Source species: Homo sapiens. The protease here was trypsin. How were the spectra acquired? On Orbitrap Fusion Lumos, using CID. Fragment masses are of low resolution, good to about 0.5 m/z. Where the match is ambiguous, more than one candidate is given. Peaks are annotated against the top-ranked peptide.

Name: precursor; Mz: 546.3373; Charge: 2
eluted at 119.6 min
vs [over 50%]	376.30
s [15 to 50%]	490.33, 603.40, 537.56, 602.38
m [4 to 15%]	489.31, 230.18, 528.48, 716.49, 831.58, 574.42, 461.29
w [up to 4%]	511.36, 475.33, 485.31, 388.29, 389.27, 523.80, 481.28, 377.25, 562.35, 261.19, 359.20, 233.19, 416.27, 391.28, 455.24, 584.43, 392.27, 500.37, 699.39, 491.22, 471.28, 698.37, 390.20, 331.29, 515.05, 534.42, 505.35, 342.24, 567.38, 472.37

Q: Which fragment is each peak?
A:
- 376.30: y1 +K[+229.1629]
- 490.33: y2 +N
- 603.40: y3 +L
- 831.58: y5 +DL
- 489.31: b4
- 602.38: b5 +L
- 461.29: a4
- 574.42: a5
- 537.56: prec-H2O^2
- 377.25: y1+i
- 491.22: y2+i

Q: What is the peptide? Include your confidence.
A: LFDLLNK[+229.1629]
Reliability: very strong, 99%

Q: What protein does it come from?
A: Kinesin-like protein KIF2C (KIF2C, Q99661), residues 409 to 415.